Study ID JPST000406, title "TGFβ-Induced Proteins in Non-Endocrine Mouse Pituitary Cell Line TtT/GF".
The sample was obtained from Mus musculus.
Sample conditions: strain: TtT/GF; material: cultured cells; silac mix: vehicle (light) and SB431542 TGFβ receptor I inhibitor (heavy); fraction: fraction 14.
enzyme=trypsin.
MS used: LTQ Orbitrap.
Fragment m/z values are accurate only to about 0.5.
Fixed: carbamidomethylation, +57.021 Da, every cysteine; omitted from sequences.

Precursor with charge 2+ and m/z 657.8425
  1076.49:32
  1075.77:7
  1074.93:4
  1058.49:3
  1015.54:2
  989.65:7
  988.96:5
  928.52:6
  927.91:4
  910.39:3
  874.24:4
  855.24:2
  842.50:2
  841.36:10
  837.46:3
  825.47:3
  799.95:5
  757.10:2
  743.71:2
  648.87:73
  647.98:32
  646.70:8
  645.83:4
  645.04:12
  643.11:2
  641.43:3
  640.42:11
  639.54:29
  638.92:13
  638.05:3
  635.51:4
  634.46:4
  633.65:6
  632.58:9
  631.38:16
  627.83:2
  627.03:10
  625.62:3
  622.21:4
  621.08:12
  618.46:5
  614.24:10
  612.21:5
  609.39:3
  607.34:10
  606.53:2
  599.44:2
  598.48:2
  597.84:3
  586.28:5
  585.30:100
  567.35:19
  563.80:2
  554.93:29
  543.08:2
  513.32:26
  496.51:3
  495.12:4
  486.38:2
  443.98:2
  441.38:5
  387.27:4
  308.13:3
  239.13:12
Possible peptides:
- THSDQFLVSFK(+6.02) (confidence 0.99)
Modifications: a heavy SILAC label on K11
Theoretical neutral mass: 1313.6711 Da
Precursor error: -0.5 ppm
Backbone bonds with an ion: 7 of 10
Protein match: ATP synthase F(1) complex subunit gamma, mitochondrial (Atp5f1c, Q91VR2)
Protein positions: 144-154
Protein's organism: Mus musculus
Neutral mass: 1313.670 Da
Stretches of unproven order: Q5-L7, F10-K11
Ion assignments:
mz,ion
239.13,b2
308.13,b3-H2O
387.27,y3
441.38,b4
486.38,y4
607.34,y10++
648.87,parent-H2O++
910.39,b8-H2O
928.52,b8
989.65,y8
1015.54,b9
1076.49,y9